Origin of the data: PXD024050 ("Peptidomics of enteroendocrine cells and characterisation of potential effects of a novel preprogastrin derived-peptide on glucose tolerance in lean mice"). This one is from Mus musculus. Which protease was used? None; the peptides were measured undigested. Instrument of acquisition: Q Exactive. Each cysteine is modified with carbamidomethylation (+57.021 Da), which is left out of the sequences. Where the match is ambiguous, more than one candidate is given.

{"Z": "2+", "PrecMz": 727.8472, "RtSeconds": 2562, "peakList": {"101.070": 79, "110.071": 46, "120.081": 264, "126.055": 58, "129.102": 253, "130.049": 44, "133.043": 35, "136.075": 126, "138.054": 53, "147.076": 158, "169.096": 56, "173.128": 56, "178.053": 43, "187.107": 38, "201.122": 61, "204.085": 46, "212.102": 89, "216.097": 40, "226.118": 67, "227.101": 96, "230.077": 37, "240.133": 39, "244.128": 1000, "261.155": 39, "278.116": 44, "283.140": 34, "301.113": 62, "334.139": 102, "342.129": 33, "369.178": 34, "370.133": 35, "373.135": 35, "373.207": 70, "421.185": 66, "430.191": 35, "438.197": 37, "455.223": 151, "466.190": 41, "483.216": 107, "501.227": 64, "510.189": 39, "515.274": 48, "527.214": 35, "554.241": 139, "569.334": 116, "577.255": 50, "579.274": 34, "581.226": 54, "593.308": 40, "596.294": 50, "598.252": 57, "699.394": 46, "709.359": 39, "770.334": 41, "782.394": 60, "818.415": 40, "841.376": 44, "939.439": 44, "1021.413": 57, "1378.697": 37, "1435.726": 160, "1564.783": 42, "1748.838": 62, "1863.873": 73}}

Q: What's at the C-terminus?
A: Q = glutamine.

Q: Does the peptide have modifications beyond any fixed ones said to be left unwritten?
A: No, there is none to report.

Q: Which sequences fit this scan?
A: SLNDALAGSGNPNPQ
Est. probability: 99%
Could also be: none close

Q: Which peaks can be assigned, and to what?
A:
imm Q 101.070
y1-17 130.049
y1 147.076
a2 173.128
b2 201.122
internal-AGS 216.097
y2-18 226.118
y2-17 227.101
y2 244.128
internal-NDA 301.113
b4 430.191
y4-17 438.197
y4 455.223
b5-18 483.216
b5 501.227
y8 770.334
y9 841.376

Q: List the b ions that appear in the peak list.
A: b2, b4 and b5.

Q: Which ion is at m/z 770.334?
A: m/z 770.334 = y8; the last 8 residues (GSGNPNPQ), charge 1+.

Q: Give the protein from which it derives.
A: Galectin-3 (Lgals3, P16110), residues 6 to 20.

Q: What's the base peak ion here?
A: m/z 244.128 represents y2, namely the last 2 residues (PQ), charge 1+.